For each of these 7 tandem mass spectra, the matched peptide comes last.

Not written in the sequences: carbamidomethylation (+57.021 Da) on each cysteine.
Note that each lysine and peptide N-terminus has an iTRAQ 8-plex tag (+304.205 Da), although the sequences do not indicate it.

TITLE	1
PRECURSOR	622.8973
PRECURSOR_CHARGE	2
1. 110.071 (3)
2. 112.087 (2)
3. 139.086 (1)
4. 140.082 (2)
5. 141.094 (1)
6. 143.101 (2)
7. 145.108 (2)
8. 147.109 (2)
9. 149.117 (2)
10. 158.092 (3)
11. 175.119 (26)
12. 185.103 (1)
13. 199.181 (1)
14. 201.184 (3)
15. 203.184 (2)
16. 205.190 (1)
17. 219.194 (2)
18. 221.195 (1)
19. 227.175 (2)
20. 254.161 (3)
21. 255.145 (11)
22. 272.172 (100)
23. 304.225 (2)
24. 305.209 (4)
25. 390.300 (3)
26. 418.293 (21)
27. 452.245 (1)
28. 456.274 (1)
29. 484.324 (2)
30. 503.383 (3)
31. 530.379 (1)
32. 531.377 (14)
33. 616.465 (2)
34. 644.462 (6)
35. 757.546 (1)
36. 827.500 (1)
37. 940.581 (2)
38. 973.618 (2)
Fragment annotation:
| m/z | ion |
|---|---|
| 175.119 | y1 |
| 272.172 | y2 |
| 827.500 | y7 |
| 418.293 | b1 |
| 531.377 | b2 |
| 644.462 | b3 |
| 757.546 | b4 |
| 973.618 | b6 |
| 158.092 | y1-17 |
| 254.161 | y2-18 |
| 255.145 | y2-17 |
| 390.300 | a1 |
| 503.383 | a2 |
| 616.465 | a3 |
| 199.181 | internal-LI-28 |
| 227.175 | internal-LI |
| 112.087 | imm. R-17 |
| 305.209 | whole tag |
Sequence: LLIITDPR
Confidence: high, 98%
Elemental formula: C50[13C]7H101N14[15N]O15 | Protein match: 40S ribosomal protein SA (PTTT1_LOCUS25062, A0A8J9T479)

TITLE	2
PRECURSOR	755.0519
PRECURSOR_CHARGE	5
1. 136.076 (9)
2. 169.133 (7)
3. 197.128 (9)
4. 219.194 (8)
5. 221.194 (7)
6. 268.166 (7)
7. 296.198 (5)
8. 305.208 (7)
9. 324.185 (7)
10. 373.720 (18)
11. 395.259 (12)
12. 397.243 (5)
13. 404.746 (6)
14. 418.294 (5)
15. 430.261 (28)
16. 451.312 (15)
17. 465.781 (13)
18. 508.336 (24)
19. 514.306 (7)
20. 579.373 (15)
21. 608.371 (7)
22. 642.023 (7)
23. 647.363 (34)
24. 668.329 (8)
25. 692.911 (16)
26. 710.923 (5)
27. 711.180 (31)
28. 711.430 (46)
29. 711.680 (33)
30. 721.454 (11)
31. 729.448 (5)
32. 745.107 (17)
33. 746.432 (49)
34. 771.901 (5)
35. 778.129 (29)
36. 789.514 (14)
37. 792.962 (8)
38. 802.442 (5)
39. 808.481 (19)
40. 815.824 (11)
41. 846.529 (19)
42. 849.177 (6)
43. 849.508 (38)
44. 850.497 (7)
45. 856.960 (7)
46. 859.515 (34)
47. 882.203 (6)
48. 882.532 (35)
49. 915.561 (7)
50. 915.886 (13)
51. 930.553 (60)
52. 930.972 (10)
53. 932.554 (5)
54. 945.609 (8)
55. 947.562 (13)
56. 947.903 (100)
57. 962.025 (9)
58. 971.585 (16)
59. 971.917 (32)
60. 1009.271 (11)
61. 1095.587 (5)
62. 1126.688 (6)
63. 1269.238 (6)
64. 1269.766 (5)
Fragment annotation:
| m/z | ion |
|---|---|
| 451.312 | y1 |
| 508.336 | y2 |
| 692.911 | y7(2+) |
| 792.962 | y9(2+) |
| 711.430 | y11(3+) |
| 745.107 | y12(3+) |
| 778.129 | y13(3+) |
| 815.824 | y14(3+) |
| 849.508 | y15(3+) |
| 882.532 | y16(3+) |
| 915.561 | y17(3+) |
| 947.903 | y18(3+) |
| 971.585 | y19(3+) |
| 1009.271 | y20(3+) |
| 418.294 | b1 |
| 647.363 | b3 |
| 746.432 | b4 |
| 859.515 | b5 |
| 930.553 | b6 |
| 1126.688 | b8 |
| 169.133 | internal-PV-28 |
| 197.128 | internal-PV |
| 268.166 | internal-APV |
| 296.198 | internal-PVV |
| 397.243 | internal-PVVT |
| 971.917 | y19(3+) 13C |
Sequence: LNDVLAPVVTLVTDKTVTEKVDGK
Confidence: high, 99%
Elemental formula: C141[13C]28H292N40[15N]4O50 | Protein match: Uncharacterized protein (PHATRDRAFT_44643, B7FUS7)

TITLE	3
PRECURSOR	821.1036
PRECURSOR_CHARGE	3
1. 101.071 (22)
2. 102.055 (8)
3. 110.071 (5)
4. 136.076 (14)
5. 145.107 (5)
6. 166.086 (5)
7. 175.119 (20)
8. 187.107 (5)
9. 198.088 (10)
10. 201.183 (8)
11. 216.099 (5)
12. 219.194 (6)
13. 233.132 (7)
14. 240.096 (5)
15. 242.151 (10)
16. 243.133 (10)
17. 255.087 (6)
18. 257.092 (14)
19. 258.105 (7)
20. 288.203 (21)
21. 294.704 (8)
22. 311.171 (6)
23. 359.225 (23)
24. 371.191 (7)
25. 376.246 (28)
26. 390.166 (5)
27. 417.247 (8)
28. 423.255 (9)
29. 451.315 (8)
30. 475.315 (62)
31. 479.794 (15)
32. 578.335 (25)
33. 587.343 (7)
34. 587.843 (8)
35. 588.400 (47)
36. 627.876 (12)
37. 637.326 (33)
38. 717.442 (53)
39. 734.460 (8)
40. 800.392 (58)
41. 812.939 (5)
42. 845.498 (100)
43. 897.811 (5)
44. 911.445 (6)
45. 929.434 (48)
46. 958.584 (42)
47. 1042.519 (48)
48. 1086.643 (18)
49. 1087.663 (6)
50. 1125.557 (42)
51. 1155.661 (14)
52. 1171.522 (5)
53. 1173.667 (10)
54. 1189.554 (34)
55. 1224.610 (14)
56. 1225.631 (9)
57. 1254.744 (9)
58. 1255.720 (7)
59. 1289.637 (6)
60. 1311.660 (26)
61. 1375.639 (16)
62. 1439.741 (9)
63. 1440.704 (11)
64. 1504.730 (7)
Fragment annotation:
| m/z | ion |
|---|---|
| 175.119 | y1 |
| 288.203 | y2 |
| 417.247 | y3 |
| 637.326 | y5 |
| 800.392 | y6 |
| 929.434 | y7 |
| 1042.519 | y8 |
| 1189.554 | y9 |
| 1375.639 | y11 |
| 376.246 | b1 |
| 475.315 | b2 |
| 588.400 | b3 |
| 717.442 | b4 |
| 845.498 | b5 |
| 958.584 | b6 |
| 1086.643 | b7 |
| 1173.667 | b8 |
| 1125.557 | y9-64 |
| 1171.522 | y9-18 |
| 1311.660 | y11-64 |
| 1155.661 | b8-18 |
| 1254.744 | b9-18 |
| 1255.720 | b9-17 |
| 187.107 | internal-SV |
| 198.088 | internal-QS-18 |
| 216.099 | internal-QS |
| 240.096 | internal-EQ-18 |
| 242.151 | internal-QL |
| 243.133 | internal-LE |
| 258.105 | internal-EQ |
| 371.191 | internal-LEQ |
| 390.166 | internal-M(+15.99)LE |
| 101.071 | imm. Q |
| 102.055 | imm. E |
| 136.076 | imm. Y |
Sequence: AVLEQLQSVM(+15.99)LEYGYEIR
Confidence: high, 99%
Elemental formula: C103[13C]7H177N26[15N]O34S | Protein match: Band 7 domain-containing protein (PTTT1_LOCUS55582, A0A8J9XDT1)

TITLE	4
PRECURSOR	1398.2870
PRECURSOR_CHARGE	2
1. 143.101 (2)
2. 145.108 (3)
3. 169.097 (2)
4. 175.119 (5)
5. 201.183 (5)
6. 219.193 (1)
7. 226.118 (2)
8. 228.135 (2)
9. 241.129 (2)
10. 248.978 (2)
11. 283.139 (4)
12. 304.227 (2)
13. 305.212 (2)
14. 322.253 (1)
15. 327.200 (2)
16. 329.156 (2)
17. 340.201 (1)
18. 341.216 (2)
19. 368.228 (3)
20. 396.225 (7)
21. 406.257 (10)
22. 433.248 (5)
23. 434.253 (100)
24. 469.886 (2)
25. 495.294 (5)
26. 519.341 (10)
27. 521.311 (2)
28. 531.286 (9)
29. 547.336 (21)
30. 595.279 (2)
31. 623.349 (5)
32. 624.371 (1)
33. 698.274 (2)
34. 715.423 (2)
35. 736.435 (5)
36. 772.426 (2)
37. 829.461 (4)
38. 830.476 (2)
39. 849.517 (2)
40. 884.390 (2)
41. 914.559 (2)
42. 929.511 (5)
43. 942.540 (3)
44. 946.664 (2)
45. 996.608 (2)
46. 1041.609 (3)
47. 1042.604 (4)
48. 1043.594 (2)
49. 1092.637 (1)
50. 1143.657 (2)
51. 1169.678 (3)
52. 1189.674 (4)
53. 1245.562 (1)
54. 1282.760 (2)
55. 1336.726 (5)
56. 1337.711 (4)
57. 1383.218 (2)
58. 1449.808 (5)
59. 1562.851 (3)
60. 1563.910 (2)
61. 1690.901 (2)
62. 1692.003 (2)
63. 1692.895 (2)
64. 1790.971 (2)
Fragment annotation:
| m/z | ion |
|---|---|
| 175.119 | y1 |
| 595.279 | y5 |
| 434.253 | b1 |
| 547.336 | b2 |
| 715.423 | b4 |
| 829.461 | b6 |
| 942.540 | b7 |
| 1041.609 | b8 |
| 1169.678 | b9 |
| 1282.760 | b10 |
| 531.286 | y5-64 |
| 1449.808 | y13-64 |
| 406.257 | a1 |
| 519.341 | a2 |
| 914.559 | a7 |
| 169.097 | internal-PA |
| 226.118 | internal-PAG |
| 283.139 | internal-PAGG |
| 327.200 | internal-GGLV |
| 341.216 | internal-LVQ |
| 521.311 | internal-LLFF |
| 305.212 | whole tag |
Sequence: EIPAGGLVQLLFFIGVLESSVM(+15.99)R
Confidence: fairly high, 90%
Elemental formula: C122[13C]7H211N30[15N]O35S

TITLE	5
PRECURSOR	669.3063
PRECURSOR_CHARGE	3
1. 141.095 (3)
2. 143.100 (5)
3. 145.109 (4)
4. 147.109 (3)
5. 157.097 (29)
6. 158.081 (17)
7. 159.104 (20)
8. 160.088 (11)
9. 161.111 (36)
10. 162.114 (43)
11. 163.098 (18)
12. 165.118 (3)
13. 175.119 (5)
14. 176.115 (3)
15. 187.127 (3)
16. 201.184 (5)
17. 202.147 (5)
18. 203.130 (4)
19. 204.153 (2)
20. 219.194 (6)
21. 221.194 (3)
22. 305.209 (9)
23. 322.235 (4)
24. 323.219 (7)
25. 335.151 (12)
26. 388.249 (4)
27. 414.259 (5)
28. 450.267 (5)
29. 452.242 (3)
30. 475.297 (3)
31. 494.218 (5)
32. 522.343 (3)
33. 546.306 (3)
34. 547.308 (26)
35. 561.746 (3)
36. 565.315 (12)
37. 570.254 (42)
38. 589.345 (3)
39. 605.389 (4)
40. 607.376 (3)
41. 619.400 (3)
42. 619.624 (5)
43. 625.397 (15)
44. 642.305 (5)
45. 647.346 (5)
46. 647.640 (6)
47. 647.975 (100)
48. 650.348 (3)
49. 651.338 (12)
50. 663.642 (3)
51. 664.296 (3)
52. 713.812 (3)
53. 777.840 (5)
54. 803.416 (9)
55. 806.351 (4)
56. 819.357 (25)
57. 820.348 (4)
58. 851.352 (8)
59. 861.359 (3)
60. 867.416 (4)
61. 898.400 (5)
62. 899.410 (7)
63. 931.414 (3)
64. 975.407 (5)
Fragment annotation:
| m/z | ion |
|---|---|
| 175.119 | y1 |
| 335.151 | y2 |
| 570.254 | y9(2+) |
| 713.812 | y12(2+) |
| 777.840 | y13(2+) |
| 452.242 | b1 |
| 651.338 | b3 |
| 867.416 | b5 |
| 975.407 | y8-17 |
| 561.746 | y9-17(2+) |
| 803.416 | b5-64 |
| 647.975 | precursor-64(3+) |
| 663.642 | precursor-17(3+) |
Sequence: M(+15.99)QATDFGNSRNECR
Confidence: fairly high, 90%
Elemental formula: C72[13C]7H128N27[15N]O29S2 | Protein match: Aspartate/glutamate/uridylate kinase domain-containing protein (PTTT1_LOCUS31643, A0A8J9SZJ0)

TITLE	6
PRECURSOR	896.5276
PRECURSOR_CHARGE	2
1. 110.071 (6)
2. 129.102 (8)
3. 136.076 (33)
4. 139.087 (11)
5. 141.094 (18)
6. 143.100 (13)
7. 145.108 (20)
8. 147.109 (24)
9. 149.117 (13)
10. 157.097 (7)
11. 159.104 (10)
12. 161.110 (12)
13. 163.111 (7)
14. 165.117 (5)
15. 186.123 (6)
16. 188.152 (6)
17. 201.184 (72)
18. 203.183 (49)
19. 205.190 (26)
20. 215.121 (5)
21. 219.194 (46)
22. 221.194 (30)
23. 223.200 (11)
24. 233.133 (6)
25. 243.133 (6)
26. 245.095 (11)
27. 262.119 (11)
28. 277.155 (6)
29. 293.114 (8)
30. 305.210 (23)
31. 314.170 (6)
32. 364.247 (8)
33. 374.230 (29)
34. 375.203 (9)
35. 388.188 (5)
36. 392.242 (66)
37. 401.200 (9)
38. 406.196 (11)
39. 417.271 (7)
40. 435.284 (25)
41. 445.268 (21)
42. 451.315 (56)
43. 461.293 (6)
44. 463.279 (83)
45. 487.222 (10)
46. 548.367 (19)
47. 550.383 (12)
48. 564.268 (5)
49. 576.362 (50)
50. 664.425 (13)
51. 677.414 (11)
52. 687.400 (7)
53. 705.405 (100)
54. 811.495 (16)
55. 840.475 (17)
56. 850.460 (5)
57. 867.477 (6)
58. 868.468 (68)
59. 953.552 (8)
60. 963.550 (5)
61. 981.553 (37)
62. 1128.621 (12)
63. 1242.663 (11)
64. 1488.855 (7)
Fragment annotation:
| m/z | ion |
|---|---|
| 451.315 | y1 |
| 550.383 | y2 |
| 664.425 | y3 |
| 811.495 | y4 |
| 392.242 | b1 |
| 463.279 | b2 |
| 576.362 | b3 |
| 705.405 | b4 |
| 868.468 | b5 |
| 981.553 | b6 |
| 1128.621 | b7 |
| 1242.663 | b8 |
| 445.268 | b2-18 |
| 687.400 | b4-18 |
| 850.460 | b5-18 |
| 364.247 | a1 |
| 435.284 | a2 |
| 548.367 | a3 |
| 677.414 | a4 |
| 840.475 | a5 |
| 953.552 | a6 |
| 243.133 | internal-IE |
| 262.119 | internal-FN |
| 277.155 | internal-YL |
| 293.114 | internal-EY |
| 314.170 | internal-AIE |
| 375.203 | internal-LFN |
| 406.196 | internal-IEY |
| 136.076 | imm. Y |
| 305.210 | whole tag |
Sequence: SAIEYLFNVK
Confidence: high, 99%
Elemental formula: C70[13C]14H134N18[15N]2O22 | Protein match: Large ribosomal subunit protein uL23c (rpl23, A0T0I0)

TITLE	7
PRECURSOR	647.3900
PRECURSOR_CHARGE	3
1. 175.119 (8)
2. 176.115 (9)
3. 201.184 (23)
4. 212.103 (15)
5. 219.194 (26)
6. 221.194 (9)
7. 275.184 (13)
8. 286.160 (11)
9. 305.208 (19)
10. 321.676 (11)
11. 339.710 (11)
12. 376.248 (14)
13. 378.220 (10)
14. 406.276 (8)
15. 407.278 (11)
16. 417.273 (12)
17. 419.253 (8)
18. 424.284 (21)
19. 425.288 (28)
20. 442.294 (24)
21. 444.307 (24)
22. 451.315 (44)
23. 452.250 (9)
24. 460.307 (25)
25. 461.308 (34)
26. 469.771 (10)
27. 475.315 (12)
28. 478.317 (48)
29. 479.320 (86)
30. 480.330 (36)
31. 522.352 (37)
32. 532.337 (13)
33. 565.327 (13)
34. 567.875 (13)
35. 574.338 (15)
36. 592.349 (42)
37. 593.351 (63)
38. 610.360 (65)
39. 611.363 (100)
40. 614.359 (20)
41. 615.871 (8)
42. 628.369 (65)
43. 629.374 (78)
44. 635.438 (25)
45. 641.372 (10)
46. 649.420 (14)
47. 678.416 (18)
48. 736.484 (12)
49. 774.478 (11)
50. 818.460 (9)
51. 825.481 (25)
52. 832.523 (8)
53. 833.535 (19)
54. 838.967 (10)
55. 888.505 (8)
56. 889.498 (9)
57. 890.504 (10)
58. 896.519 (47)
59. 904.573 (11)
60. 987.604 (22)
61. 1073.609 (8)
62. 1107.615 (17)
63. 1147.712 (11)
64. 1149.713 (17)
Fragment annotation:
| m/z | ion |
|---|---|
| 451.315 | y1 |
| 522.352 | y2 |
| 635.438 | y3 |
| 736.484 | y4 |
| 833.535 | y5 |
| 417.273 | y5(2+) |
| 452.250 | b1 |
| 565.327 | b2 |
| 678.416 | b3 |
| 825.481 | b4 |
| 896.519 | b5 |
| 1107.615 | b7 |
| 832.523 | b5-64 |
Sequence: M(+15.99)IIFAPNPTIAK
Confidence: high, 99%
Elemental formula: C76[13C]14H150N20[15N]2O22S | Protein match: 60S ribosomal protein L18a (PTTT1_LOCUS14136, A0A8J9T2G5)

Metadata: Sample origin: Phaeodactylum tricornutum. Digest: trypsin. MS instrument: LTQ Orbitrap Velos.